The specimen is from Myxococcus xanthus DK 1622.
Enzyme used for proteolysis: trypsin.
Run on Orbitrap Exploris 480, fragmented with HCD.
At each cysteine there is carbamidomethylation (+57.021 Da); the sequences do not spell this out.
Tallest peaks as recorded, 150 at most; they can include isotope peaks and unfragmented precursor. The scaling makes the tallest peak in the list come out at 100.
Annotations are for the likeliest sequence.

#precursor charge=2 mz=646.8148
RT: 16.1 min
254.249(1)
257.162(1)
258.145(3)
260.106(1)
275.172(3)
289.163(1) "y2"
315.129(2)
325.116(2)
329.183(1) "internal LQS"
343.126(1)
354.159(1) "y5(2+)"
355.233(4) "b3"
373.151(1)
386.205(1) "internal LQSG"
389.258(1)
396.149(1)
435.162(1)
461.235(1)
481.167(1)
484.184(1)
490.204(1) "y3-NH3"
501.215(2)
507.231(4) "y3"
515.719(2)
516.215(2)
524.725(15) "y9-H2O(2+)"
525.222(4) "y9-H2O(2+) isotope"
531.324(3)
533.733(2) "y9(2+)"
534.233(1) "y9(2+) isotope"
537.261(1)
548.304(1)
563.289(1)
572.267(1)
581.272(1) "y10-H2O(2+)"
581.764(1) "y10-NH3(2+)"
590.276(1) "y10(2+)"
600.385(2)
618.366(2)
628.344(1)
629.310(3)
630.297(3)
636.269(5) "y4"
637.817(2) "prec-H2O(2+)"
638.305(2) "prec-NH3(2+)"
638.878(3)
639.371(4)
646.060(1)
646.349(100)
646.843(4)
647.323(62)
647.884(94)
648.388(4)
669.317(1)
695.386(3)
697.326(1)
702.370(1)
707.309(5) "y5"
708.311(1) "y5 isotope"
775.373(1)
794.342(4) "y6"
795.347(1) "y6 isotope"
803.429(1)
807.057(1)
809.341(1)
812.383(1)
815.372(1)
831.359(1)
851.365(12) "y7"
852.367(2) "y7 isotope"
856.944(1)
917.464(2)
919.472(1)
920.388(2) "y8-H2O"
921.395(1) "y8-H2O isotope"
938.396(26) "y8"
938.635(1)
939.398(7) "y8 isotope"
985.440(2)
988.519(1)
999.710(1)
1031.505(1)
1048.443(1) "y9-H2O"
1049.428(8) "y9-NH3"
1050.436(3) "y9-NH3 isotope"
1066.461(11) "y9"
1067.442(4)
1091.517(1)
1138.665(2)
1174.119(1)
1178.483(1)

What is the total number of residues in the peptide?
Number of residues: 11.

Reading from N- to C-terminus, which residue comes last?
Arginine [R].

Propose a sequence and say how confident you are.
LLQSGSAEW(+31.99)NR
Confidence: probable, 90%

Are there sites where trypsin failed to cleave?
There are none.